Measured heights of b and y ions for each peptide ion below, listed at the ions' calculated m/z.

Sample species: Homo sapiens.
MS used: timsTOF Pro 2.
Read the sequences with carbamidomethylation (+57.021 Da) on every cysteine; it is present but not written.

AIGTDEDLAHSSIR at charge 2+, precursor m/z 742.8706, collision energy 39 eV
185.128 289 b(2)
242.150 139 b(3)
343.198 55 b(4)
375.235 211 y(3)
458.225 133 b(5)
462.267 938 y(4)
587.267 61 b(6)
599.326 999 y(5)
670.363 522 y(6)
702.294 61 b(7)
783.447 339 y(7)
815.378 161 b(8)
886.415 155 b(9)
898.474 433 y(8)
1023.474 128 b(10)
1027.517 322 y(9)
1110.506 211 b(11)
1142.544 133 y(10)
1243.591 128 y(11)
1300.613 255 y(12)
1413.697 133 y(13)

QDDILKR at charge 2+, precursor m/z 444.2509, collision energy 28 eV
303.214 300 y(2)
359.120 238 b(3)
416.298 999 y(3)
529.382 539 y(4)
644.409 336 y(5)
759.436 238 y(6)

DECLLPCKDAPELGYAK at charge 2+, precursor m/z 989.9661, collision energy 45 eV
245.077 136 b(2)
381.213 942 y(3)
405.107 601 b(3)
438.235 284 y(4)
518.192 999 b(4)
551.319 329 y(5)
631.276 261 b(5)
680.361 227 y(6)
728.328 136 b(6)
777.414 522 y(7)
848.451 352 y(8)
888.359 148 b(7)
1131.481 125 b(9)
1202.518 125 b(10)
1251.604 443 y(11)
1348.657 851 y(12)
1598.719 272 b(14)

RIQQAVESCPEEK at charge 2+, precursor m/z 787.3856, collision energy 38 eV
276.155 119 y(2)
398.251 999 b(3)
502.251 440 y(4)
526.310 449 b(4)
597.347 935 b(5)
662.281 202 y(5)
696.415 266 b(6)
749.313 101 y(6)
825.458 110 b(7)
912.490 92 b(8)
1048.462 513 y(9)
1072.520 339 b(9)
1298.616 220 b(11)
1427.658 385 b(12)